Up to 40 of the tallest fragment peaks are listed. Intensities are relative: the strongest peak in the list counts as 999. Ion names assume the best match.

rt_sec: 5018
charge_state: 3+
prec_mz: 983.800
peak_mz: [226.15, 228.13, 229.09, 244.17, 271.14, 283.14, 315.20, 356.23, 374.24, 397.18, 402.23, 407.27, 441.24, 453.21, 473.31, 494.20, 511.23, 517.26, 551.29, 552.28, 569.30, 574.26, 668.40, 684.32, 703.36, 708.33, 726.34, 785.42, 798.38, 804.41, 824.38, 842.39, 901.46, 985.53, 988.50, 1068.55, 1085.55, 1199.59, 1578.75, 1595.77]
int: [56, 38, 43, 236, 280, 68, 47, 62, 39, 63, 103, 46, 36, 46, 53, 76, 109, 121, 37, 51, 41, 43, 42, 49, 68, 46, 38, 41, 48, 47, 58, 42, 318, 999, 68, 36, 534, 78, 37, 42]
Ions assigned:
ion	m/z
y2	244.17
y3	315.20
y4	402.23
y5	517.26
y7	703.36
y8	804.41
y9	901.46
y10	988.50
y11	1085.55
y12	1199.59
y16	1595.77
y16^2+	798.38
b3	271.14
b5	441.24
b7	569.30
y2-H2O	226.15
y16-NH3	1578.75
b7-H2O	551.29
b7-NH3	552.28
NI internal	228.13
NN internal	229.09
PAN internal	283.14
PANN internal	397.18
PANNN internal	511.23
Matches:
  GVNIGGAGSYVYDTPANNNPSPTSVDSAPK, probability 90%
Mods: none | Chemical formula: C126H193N35O47 | Bond coverage: 14 of 29 | Neutral mass: 2948.378 Da

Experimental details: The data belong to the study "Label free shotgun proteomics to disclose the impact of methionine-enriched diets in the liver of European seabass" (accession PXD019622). Sample source (organism): Dicentrarchus labrax. Experimental condition: material: liver; time: 85 days of feeding. Digestion enzyme: trypsin. Run on Q Exactive.